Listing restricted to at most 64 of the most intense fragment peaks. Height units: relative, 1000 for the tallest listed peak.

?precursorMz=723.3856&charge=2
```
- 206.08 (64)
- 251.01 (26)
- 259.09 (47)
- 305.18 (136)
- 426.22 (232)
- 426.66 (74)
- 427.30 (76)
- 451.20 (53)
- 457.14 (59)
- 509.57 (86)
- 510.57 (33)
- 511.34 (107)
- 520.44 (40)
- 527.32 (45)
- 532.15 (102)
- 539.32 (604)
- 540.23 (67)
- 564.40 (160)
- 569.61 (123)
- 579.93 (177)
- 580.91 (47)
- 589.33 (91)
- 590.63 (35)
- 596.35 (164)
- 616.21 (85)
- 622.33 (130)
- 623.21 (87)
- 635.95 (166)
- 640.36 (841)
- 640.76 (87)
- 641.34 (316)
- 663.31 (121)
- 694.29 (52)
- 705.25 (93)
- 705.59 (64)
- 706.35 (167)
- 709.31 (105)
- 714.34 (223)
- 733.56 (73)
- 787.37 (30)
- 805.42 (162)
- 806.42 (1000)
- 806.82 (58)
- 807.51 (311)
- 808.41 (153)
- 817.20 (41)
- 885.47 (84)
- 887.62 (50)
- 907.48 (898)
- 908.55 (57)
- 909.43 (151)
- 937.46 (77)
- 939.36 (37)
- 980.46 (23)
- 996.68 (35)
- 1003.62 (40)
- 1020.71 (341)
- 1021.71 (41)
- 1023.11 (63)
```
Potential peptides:
#1 [+42.0106]-M[+15.9949]VHLTPEEK[+304.2071] (confidence 95%)
Formula: C57[13C]7H105N13[15N]2O20S | Error: +0.7 ppm | Matched intensity: 52% | Bond coverage: 5 of 8 | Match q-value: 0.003 | Precursor neutral mass: 1444.757 Da | Order not shown by the fragments: M1-H3
Matched peaks: 451.20 [y1], 709.31 [y3], 806.42 [y4], 907.48 [y5], 1020.71 [y6], 426.22 [b3], 539.32 [b4], 640.36 [b5], 1003.62 [y6-NH3], 622.33 [b5-H2O], 714.34 [precursor-H2O^2], 540.23 [b4 iso1], 908.55 [y5 iso1], 1021.71 [y6 iso1]

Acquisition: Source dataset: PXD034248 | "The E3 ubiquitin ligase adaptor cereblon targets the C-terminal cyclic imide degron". In terms of species, the sample is from Homo sapiens. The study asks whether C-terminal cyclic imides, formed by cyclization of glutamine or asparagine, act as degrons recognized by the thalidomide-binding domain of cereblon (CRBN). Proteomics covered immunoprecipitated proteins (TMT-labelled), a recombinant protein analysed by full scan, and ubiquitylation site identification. Enzyme: trypsin. For these spectra the fragmentation method was CID. Expect fragment mass errors of up to 0.5 m/z.